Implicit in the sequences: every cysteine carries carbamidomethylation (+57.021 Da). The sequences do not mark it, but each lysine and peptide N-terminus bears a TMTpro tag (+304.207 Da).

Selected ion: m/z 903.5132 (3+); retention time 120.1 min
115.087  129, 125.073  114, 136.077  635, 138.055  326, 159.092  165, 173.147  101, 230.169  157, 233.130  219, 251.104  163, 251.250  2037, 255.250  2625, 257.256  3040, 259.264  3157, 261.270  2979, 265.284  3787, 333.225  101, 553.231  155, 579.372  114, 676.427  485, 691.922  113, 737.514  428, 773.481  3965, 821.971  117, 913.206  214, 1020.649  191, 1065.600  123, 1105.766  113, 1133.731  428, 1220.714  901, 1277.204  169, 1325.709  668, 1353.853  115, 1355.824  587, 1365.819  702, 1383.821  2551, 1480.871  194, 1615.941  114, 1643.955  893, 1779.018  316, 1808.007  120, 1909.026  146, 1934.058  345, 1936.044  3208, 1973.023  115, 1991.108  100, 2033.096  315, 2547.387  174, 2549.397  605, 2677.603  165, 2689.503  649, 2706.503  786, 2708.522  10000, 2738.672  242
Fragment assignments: 579.372 y2 +QK, 676.427 y3 +P, 773.481 y4 +P, 1065.600 y6 +YE, 1325.709 y8 +PY, 737.514 b1 +K, 1020.649 b3 +PW, 1133.731 b4 +L, 1383.821 b6 +SY, 1480.871 b7 +P, 1643.955 b8 +Y, 1936.044 b10 +YE, 2033.096 b11 +P, 1365.819 b6-18, 1355.824 a6, 1615.941 a8, 2708.522 p, 553.231 PYYE internal, 136.077 imm(Y), 159.092 imm(W)
Leading candidate: KPWLSYPYYEPPQK
Conf.: very high, 99%
Alternatives: none
Elemental formula: C113[13C]21H197N21[15N]6O31 | Calculated mass: 2707.5195 Da | Intensity explained: 51% | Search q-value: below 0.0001 | Source protein: Prenylcysteine oxidase 1 (Pcyox1, G3HXK8) | Organism: Cricetulus griseus

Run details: The sample material stems from Cricetulus griseus. Experimental condition: run type: fraction series; strain: CHO-K1 GS; material: cells; extract: tryptic peptides, high pH reversed-phase fraction; fraction: fraction 4. The protein sample was treated with trypsin for digestion. MS instrument: timsTOF Pro.